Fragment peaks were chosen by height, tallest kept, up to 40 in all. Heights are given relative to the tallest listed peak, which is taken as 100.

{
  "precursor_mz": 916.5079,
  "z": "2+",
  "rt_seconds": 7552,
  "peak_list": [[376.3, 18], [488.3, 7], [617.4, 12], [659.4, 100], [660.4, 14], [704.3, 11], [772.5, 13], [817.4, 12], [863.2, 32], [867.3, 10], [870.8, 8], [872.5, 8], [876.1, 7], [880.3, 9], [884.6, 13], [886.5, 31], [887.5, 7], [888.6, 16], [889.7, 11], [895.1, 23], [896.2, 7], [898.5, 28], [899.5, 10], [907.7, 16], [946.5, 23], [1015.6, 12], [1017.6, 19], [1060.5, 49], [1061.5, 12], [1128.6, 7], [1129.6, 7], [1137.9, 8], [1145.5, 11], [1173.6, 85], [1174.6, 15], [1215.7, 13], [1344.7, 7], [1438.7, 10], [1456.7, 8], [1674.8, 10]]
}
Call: [+229.1629]-EEESLENIPSVK[+229.1629], high
Modifications: a TMT 6/10/11-plex tag on the N-terminus and a TMT 6/10/11-plex tag on K12
Monoisotopic mass: 1830.9981 Da
Precursor error: +1.7 ppm
Share of listed intensity explained: 69%
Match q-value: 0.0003
From protein: Rab3 GTPase-activating protein catalytic subunit (Rab3gap1, Q80UJ7)
Species: Mus musculus
Measured neutral mass: 1831.001 Da
Order not shown by the fragments: E1-E2, P9-V11
Fragment ions: y1 = 376.3, y4 = 659.4, y5 = 772.5, y6 = 886.5, y7 = 1015.6, y8 = 1128.6, y9 = 1215.7, y10 = 1344.7, b2 = 488.3, b3 = 617.4, b4 = 704.3, b5 = 817.4, b6 = 946.5, b7 = 1060.5, b8 = 1173.6, b11 = 1456.7, b11-H2O = 1438.7, a8 = 1145.5, precursor-H2O++ = 907.7, y4 13C = 660.4, y6 13C = 887.5, b7 13C = 1061.5, b8 13C = 1174.6

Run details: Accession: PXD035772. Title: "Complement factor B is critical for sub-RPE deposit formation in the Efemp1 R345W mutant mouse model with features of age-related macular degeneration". The sample was taken from Mus musculus. Proteins were subjected to digestion with trypsin. MS instrument: Orbitrap Fusion Lumos | fragmentation: CID. The fragment scans are low resolution (about ±0.5 m/z).